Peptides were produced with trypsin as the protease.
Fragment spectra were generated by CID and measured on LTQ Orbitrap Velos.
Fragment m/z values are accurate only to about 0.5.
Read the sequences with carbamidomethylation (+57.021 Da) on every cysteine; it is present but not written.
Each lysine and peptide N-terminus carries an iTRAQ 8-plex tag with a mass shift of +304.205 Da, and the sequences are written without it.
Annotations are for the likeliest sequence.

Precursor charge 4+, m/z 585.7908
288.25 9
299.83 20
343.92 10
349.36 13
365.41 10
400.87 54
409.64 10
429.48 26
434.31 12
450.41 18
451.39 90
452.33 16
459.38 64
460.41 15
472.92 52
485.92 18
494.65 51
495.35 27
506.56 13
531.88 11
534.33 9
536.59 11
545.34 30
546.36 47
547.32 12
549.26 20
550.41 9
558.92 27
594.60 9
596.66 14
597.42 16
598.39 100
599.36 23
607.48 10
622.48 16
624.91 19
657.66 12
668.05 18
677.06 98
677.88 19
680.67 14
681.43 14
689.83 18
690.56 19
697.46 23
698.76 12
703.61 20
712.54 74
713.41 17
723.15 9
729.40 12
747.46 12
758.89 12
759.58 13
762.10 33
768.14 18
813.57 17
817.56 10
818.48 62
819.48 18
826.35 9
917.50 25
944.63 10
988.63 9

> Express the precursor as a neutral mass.
2339.134 Da [(m/z − 1.00728) × 4].

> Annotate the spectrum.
{"y2++": 299.83, "y3++": 349.36, "b1": 434.31, "y1": 451.39, "y1 isotope": 452.33, "b6++": 459.38, "y5++": 472.92, "b7++": 494.65, "y6++": 546.36, "b2": 549.26, "b2 isotope": 550.41, "y2": 598.39, "y2 isotope": 599.36, "y8++": 677.06, "y3": 697.46, "y9++": 712.54, "b4-H2O": 729.40, "b4": 747.46, "y10++": 762.10, "b5": 818.48, "b5 isotope": 819.48, "b6": 917.50, "y5": 944.63, "b7": 988.63}

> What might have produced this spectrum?
EDPTAVACTFSCVM(ox)K
Estimated confidence: confident, 99%

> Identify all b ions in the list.
b1, b2, b4, b5, b6 and b7.

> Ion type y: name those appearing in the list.
y1, y2, y3, y5, y6, y8, y9 and y10.